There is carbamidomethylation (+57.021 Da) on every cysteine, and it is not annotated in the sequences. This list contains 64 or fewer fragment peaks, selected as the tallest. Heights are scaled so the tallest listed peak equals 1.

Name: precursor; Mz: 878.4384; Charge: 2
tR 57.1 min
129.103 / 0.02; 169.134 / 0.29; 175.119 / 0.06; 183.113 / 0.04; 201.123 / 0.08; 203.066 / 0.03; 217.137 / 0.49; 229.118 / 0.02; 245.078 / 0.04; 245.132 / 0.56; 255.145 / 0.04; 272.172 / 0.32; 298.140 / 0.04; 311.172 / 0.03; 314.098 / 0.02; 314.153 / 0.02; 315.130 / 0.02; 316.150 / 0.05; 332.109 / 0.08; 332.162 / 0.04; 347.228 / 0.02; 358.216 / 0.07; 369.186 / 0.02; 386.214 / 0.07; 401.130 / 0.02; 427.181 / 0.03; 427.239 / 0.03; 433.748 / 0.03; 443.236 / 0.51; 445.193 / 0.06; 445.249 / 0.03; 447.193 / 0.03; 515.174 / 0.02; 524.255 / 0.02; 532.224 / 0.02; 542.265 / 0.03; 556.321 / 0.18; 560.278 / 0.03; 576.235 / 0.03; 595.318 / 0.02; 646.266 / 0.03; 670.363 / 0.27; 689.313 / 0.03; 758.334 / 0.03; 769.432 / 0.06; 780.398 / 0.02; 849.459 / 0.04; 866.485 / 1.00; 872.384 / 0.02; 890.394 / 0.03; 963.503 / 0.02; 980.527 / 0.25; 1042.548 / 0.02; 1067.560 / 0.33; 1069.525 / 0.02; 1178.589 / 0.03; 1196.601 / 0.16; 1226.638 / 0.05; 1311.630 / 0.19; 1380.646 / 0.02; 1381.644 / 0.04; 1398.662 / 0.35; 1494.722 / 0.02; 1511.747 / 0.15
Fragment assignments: 175.119 (y1), 272.172 (y2), 386.214 (y3), 443.236 (y4), 556.321 (y5), 670.363 (y6), 769.432 (y7), 866.485 (y8), 433.748 (y8++), 980.527 (y9), 1067.560 (y10), 1196.601 (y11), 1311.630 (y12), 1398.662 (y13), 1511.747 (y14), 245.132 (b2), 358.216 (b3), 445.249 (b4), 560.278 (b5), 689.313 (b6), 890.394 (b8), 255.145 (y2-NH3), 369.186 (y3-NH3), 849.459 (y8-NH3), 963.503 (y9-NH3), 1178.589 (y11-H2O), 1380.646 (y13-H2O), 1381.644 (y13-NH3), 1494.722 (y14-NH3), 427.239 (b4-H2O), 542.265 (b5-H2O), 758.334 (b7-H2O), 872.384 (b8-H2O), 217.137 (a2), 183.113 (internal-LS-H2O), 201.123 (internal-LS), 203.066 (internal-SD), 245.078 (internal-DE), 298.140 (internal-LSD-H2O), 311.172 (internal-NPV), 314.098 (internal-SDE-H2O), 314.153 (internal-MLS-H2O), 316.150 (internal-LSD), 332.109 (internal-SDE), 332.162 (internal-MLS), 445.193 (internal-LSDE), 447.193 (internal-MLSD), 595.318 (internal-PVNIGN)
Peptide call: LMLSDESNPVNIGNPR (99%)
PTMs: none
Chemical formula: C73H122N22O26S
Precursor error: +0.1 ppm
Matched intensity: 90%
Bond coverage: 14 of 15
Protein match: NAD-dependent epimerase/dehydratase family protein (MXAN_3506, Q1D6M3)
Neutral mass: 1754.862 Da
Residues the ladder does not order: L1-M2

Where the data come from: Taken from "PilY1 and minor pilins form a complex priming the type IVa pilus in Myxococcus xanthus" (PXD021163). The specimen is from Myxococcus xanthus DK 1622. Recorded for this sample: strain: DK1622 derivative. Proteins were digested with trypsin. Instrument | Q Exactive.